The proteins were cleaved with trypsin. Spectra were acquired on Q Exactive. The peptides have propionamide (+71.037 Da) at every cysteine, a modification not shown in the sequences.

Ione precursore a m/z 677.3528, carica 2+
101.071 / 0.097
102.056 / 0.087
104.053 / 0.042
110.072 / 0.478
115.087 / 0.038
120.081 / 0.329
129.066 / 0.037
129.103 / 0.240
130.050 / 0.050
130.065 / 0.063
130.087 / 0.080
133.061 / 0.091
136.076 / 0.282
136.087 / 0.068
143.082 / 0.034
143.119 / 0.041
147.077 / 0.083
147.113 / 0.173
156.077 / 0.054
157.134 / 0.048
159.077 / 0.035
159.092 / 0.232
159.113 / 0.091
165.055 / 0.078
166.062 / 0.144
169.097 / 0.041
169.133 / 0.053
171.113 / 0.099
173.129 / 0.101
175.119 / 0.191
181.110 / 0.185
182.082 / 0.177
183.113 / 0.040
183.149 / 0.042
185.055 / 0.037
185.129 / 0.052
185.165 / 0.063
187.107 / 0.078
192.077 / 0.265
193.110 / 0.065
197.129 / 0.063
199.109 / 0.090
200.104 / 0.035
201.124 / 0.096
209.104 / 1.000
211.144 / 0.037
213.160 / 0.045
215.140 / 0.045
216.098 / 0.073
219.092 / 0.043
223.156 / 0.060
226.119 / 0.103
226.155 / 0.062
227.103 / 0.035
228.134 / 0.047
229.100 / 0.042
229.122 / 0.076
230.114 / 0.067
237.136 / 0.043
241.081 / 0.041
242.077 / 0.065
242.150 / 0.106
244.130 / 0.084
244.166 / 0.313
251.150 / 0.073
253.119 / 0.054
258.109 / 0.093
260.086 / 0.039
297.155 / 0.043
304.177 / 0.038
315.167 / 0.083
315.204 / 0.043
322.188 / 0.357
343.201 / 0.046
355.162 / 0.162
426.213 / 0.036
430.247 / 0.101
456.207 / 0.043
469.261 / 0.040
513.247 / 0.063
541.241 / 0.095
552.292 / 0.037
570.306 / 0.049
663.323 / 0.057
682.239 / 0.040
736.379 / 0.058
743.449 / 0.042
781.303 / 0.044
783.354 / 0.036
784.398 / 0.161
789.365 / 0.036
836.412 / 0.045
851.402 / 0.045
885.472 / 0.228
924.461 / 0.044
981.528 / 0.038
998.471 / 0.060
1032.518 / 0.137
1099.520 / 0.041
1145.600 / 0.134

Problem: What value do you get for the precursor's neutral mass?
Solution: 1352.691 Da, which is the difference m/z − 1.00728 multiplied by 2.

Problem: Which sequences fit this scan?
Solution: AHLFTPQEWPK, probability 99%

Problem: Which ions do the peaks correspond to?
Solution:
* 101.071 = immonium Q
* 102.056 = immonium E
* 110.072 = immonium H
* 120.081 = immonium F
* 129.103 = y1-H2O
* 130.087 = y1-NH3
* 147.113 = y1
* 159.092 = immonium W
* 181.110 = a2
* 209.104 = b2
* 226.155 = y2-H2O
* 244.166 = y2
* 304.177 = b3-H2O
* 322.188 = b3
* 355.162 = int. PQE
* 430.247 = y3
* 456.207 = int. TPQE
* 469.261 = b4
* 541.241 = int. PQEW
* 552.292 = b5-H2O
* 570.306 = b5
* 784.398 = y6
* 924.461 = b8
* 1032.518 = y8
* 1145.600 = y9

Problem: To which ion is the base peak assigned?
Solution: For m/z 209.104, the assignment is b2: the first 2 residues (AH), charge 1+.

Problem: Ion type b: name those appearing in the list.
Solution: b2, b3, b4, b5 and b8.

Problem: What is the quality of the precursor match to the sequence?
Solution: Calculated m/z: 677.3511; error: +2.5 ppm.